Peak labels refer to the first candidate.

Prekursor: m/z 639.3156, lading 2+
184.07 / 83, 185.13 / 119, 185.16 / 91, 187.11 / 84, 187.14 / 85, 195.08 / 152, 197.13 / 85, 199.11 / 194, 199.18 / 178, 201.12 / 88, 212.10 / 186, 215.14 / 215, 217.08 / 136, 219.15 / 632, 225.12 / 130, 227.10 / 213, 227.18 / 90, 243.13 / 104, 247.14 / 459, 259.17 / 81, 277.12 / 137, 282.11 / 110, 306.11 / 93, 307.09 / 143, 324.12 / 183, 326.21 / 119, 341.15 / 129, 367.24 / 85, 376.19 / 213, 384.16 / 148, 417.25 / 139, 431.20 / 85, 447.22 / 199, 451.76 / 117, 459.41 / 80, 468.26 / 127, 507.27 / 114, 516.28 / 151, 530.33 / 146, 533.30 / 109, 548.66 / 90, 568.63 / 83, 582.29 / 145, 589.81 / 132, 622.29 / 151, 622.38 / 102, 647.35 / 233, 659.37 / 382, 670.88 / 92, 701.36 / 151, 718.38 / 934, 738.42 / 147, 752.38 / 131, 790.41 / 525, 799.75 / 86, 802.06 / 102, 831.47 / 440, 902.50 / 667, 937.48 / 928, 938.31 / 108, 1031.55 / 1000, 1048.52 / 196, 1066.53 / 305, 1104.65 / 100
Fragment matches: 195.08 -> b(2)-NH3, 212.10 -> b(2), 324.12 -> b(3)-NH3, 341.15 -> b(3), 417.25 -> y(3), 530.33 -> y(4), 582.29 -> y(9) 2+, 659.37 -> y(5), 790.41 -> y(6), 937.48 -> y(7), 1048.52 -> y(8)-H2O, 1066.53 -> y(8)
Ranking:
  NPEFMEILER (prob. 99%)
PTMs: none; Cleavages seen: 7 of 9; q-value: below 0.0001; Protein match: Aminotransferase, class V (CT0070, Q8KG98); Location: 30-39; Protein's organism: Chlorobaculum tepidum; Observed mass: 1276.617 Da

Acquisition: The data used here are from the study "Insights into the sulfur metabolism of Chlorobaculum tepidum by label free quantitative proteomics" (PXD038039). Sample source (organism): Chlorobaculum tepidum TLS. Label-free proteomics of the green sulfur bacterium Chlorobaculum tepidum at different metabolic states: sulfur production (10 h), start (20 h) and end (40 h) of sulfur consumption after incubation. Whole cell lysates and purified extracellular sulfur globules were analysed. The sample: material: whole cell lysate; time: 40 hours post incubation. The protein sample was treated with trypsin for digestion. Peptides were fragmented with HCD.